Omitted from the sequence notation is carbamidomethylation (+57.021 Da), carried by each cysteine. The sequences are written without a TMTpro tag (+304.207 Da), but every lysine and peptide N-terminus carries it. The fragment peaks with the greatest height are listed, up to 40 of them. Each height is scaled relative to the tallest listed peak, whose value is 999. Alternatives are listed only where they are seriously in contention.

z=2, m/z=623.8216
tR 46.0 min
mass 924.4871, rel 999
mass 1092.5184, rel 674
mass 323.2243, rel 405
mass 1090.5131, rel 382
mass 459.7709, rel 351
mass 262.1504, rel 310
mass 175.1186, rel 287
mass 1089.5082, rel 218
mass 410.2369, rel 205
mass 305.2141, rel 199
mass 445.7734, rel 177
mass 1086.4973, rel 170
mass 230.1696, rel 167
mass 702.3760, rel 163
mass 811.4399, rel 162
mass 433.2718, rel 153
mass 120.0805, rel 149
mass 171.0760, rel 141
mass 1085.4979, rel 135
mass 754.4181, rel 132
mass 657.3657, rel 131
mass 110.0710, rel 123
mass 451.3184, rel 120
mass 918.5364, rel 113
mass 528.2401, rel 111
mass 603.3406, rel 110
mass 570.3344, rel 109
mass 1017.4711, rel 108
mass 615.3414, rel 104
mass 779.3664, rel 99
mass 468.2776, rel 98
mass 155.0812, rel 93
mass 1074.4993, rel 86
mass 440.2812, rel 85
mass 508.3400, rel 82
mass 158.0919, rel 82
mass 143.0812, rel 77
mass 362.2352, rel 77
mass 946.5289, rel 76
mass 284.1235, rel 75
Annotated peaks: 120.0805 immonium F; 158.0919 y1-NH3; 175.1186 y1; 262.1504 y2; 305.2141 intact tag; 440.2812 a1; 468.2776 b1; 528.2401 y5-NH3; 615.3414 b2; 702.3760 b3; 779.3664 y7
Putative peptide: YFSPGESR, 0.99
Formula: C50[13C]7H84N12[15N]2O17
Precursor mass error: -2.2 ppm
Share of listed intensity explained: 22%
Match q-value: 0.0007
Organism: Homo sapiens
Neutral mass: 1245.629 Da
Residues whose order the peaks leave open: P4-E6

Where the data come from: The material is from Homo sapiens. Protein cleavage by trypsin. Peptides were fragmented with HCD and the spectra were recorded on Orbitrap Exploris 480.